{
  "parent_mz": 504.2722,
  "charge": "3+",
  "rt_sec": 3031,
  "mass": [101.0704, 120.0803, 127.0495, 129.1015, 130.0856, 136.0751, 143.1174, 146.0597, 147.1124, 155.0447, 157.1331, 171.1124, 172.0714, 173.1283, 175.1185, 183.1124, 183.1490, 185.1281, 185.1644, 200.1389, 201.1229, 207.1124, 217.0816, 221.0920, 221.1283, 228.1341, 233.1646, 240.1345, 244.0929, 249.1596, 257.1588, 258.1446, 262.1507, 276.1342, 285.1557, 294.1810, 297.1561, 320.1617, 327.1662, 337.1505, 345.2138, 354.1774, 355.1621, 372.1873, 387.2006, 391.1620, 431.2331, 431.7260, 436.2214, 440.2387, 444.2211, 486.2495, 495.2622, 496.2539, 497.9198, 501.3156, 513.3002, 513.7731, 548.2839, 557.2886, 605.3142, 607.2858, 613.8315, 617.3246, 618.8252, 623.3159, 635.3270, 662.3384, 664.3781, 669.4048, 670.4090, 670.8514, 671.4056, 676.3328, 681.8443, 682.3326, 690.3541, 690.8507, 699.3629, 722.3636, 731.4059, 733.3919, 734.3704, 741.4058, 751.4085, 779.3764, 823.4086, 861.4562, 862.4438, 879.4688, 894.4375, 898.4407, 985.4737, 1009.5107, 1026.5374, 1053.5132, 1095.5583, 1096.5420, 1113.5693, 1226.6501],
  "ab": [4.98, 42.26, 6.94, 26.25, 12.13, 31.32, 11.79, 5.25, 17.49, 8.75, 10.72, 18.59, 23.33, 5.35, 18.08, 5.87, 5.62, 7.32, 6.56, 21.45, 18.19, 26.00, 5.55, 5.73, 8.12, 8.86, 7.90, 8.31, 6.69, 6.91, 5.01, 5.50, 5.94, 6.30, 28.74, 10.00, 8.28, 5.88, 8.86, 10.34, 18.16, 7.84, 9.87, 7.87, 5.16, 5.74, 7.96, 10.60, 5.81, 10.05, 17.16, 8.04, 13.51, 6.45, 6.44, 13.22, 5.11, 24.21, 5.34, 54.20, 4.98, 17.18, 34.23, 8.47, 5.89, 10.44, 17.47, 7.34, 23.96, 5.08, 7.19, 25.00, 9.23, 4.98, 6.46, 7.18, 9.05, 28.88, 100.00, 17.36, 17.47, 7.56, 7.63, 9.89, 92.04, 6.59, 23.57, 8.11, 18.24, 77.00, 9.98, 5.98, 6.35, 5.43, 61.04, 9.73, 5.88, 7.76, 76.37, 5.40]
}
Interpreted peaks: {"147.1124": "y1", "345.2138": "y3", "501.3156": "y4", "664.3781": "y5", "751.4085": "y6", "879.4688": "y7", "440.2387": "y7++", "1026.5374": "y8", "513.7731": "y8++", "1113.5693": "y9", "557.2886": "y9++", "1226.6501": "y10", "613.8315": "y10++", "670.8514": "y11++", "699.3629": "y12++", "171.1124": "b2", "285.1557": "b3", "129.1015": "y1-H2O", "130.0856": "y1-NH3", "861.4562": "y7-H2O", "862.4438": "y7-NH3", "431.2331": "y7-H2O++", "431.7260": "y7-NH3++", "1009.5107": "y8-NH3", "1095.5583": "y9-H2O", "1096.5420": "y9-NH3", "548.2839": "y9-H2O++", "605.3142": "y10-NH3++", "662.3384": "y11-NH3++", "690.3541": "y12-H2O++", "690.8507": "y12-NH3++", "143.1174": "a2", "257.1588": "a3", "172.0714": "int(GN)", "173.1283": "int(LS-CO)", "183.1124": "int(LS-H2O)", "200.1389": "int(NL-CO)", "201.1229": "int(LS)", "228.1341": "int(NL)", "276.1342": "int(FQ)", "372.1873": "int(GNLS)", "101.0704": "imm Q", "120.0803": "imm F", "136.0751": "imm Y"}
Best match: IGNLSFQSYRPTK
P(correct): 0.99
Other possibilities: none
PTMs: none
Calculated mass: 1509.7940 Da
Error: +0.5 ppm
Share of listed intensity explained: 67%
Bonds covered: 11 of 12
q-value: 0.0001
Protein match: Cytochrome f (petA, P00155)
Protein's organism: Pisum sativum
Neutral mass: 1509.795 Da
Order not shown by the fragments: P11-T12

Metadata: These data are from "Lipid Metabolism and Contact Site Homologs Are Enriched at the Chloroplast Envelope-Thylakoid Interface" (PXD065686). The specimen is from Lathyrus oleraceus. Sample conditions: material: chloroplast membrane fraction; extract: sucrose gradient membrane fraction, in-gel tryptic digest. Cleaved with trypsin. Acquisition instrument: Orbitrap Eclipse.